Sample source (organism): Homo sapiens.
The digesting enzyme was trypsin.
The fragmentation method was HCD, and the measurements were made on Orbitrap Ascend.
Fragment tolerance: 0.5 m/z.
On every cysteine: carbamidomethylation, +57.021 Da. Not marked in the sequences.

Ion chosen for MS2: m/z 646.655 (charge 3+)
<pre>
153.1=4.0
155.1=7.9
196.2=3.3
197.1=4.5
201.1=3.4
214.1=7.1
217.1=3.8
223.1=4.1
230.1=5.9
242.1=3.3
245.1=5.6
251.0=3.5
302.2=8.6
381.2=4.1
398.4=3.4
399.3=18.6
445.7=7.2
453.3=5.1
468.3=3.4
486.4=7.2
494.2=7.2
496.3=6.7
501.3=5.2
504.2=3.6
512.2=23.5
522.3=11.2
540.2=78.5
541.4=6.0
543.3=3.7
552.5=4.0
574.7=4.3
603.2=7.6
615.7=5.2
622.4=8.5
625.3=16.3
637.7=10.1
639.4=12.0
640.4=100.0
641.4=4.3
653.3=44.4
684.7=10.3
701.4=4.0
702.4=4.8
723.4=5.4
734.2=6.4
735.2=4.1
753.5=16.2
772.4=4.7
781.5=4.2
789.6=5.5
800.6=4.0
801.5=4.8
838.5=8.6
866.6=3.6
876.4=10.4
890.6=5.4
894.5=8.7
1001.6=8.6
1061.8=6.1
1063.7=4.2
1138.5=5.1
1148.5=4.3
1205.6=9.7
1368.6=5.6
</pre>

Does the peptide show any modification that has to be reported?
Yes, a heavy SILAC label on R14 and a heavy SILAC label on K15.

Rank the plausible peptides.
QITQVYGFYDECLR(+10)K(+8) (prob. 0.99)

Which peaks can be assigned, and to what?
y1 (155.1), a2 (214.1), b2 (242.1), b4-H2O (453.3), y7²⁺ (501.3), b13³⁺ (540.2), parent-H2O³⁺ (640.4), y10²⁺ (684.7), y5 (723.4), b7-H2O (772.4), y6 (838.5), y7 (1001.6), y8 (1148.5), y9 (1205.6), y10 (1368.6)